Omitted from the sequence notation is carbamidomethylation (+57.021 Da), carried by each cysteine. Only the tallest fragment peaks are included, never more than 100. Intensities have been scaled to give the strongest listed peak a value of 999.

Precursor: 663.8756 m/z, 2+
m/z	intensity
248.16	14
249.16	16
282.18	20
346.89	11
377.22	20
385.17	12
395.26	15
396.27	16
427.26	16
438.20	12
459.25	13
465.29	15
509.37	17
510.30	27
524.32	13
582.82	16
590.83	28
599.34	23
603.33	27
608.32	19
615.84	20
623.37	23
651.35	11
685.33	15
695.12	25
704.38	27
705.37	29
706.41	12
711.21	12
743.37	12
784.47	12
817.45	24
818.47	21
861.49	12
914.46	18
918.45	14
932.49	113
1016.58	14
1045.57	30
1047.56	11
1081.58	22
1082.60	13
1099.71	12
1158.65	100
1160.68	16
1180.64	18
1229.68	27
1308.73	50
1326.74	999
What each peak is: 248.16 = y2 +TK | 603.33 = y5 +HAF | 704.38 = y6 +T | 817.45 = y7 +I | 932.49 = y8 +D | 1045.57 = y9 +L | 1158.65 = y10 +L | 1229.68 = y11 +A | 282.18 = b3 +PAL | 395.26 = b4 +L | 510.30 = b5 +D | 623.37 = b6 +I | 861.49 = b8 +TH | 1180.64 = b11 +AFT | 590.83 = b11^2 | 377.22 = y3-H2O | 914.46 = y8-H2O | 706.41 = b7-H2O | 1326.74 = p
Best hit: PALLDITHAFTK
P(correct): 99%
Modifications: none | Formula: C62H99N15O17 | Error: +1.7 ppm | Cleavages seen: 10 of 11 | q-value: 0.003 | Protein's organism: Mus musculus | Precursor neutral mass: 1325.737 Da | Order not fixed by the main ion series: A9-F10

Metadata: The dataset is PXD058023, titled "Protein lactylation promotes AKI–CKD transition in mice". Derived from Mus musculus. Conditions of this sample: material: kidney. The enzyme used for digestion was trypsin. Instrument for these spectra: timsTOF Pro. Processing: isotope clusters collapsed and converted to charge 1; other peaks left as measured.